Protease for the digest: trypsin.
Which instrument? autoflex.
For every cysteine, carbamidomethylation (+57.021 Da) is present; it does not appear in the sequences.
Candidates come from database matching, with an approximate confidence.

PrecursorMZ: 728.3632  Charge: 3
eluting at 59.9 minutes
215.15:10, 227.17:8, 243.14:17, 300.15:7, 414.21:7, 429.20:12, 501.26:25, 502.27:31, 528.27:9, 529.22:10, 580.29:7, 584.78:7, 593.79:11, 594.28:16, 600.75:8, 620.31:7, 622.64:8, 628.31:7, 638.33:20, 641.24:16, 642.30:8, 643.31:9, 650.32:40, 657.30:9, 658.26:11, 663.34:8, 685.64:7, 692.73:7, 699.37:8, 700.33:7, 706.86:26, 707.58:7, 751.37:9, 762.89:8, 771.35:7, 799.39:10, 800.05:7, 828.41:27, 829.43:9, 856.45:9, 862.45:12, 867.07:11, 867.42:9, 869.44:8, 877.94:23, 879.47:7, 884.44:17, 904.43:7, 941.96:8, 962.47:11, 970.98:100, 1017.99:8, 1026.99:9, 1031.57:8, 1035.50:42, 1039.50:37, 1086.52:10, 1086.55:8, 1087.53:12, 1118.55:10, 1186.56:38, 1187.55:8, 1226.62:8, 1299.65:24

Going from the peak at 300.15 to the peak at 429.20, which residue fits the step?
It works out to 129.05, which fits glutamate (E) (residue mass 129.04).

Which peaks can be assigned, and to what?
501.26: y4, 638.33: y5, 879.47: y7, 1039.50: y8, 1186.56: y9, 593.79: y9^2+, 1299.65: y10, 650.32: y10^2+, 706.86: y11^2+, 828.41: y13^2+, 877.94: y14^2+, 970.98: y16^2+, 1035.50: y17^2+, 243.14: b2, 300.15: b3, 429.20: b4, 528.27: b5, 642.30: b6, 771.35: b7, 884.44: b8, 620.31: y5-H2O, 862.45: y7-NH3, 584.78: y9-H2O^2+, 762.89: y12-NH3^2+, 869.44: y14-NH3^2+, 962.47: y16-NH3^2+, 1026.99: y17-NH3^2+, 867.42: b8-NH3, 227.17: internal IL

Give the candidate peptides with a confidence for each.
IEGEVNEILFCQLHPEQK, probability 99%

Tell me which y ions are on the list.
y4, y5, y7, y8, y9, y10, y11, y13, y14, y16 and y17.

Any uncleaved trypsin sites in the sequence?
No, none.

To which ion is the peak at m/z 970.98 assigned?
Peak m/z 970.98 -> y16^2+: the last 16 residues (GEVNEILFCQLHPEQK), charge 2+.